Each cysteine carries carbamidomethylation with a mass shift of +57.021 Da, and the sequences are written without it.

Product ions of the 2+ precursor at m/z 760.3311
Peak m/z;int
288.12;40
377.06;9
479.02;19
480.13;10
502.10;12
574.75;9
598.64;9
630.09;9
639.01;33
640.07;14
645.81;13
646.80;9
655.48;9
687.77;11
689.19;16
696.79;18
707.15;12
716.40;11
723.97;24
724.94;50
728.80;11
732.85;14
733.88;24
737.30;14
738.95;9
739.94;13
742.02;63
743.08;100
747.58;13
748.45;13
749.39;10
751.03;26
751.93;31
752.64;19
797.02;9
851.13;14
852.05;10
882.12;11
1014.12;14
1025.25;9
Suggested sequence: YVNEYVICN(+0.98)GCK
Posterior probability: 95%
Calculated mass: 1518.6483 Da; Matched intensity: 18%; Backbone bonds with an ion: 6 of 11; Measured neutral mass: 1518.648 Da; Stretches of unproven order: Y1-N3, N9-K12
What each peak is: 377.06 [b3]; 479.02 [y4]; 639.01 [y5]; 640.07 [y5 iso1]; 751.93 [y6]; 851.13 [y7]; 1014.12 [y8]

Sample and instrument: The digesting enzyme was trypsin. For these spectra the fragmentation method was CID. Fragment masses are of low resolution, good to about 0.5 m/z.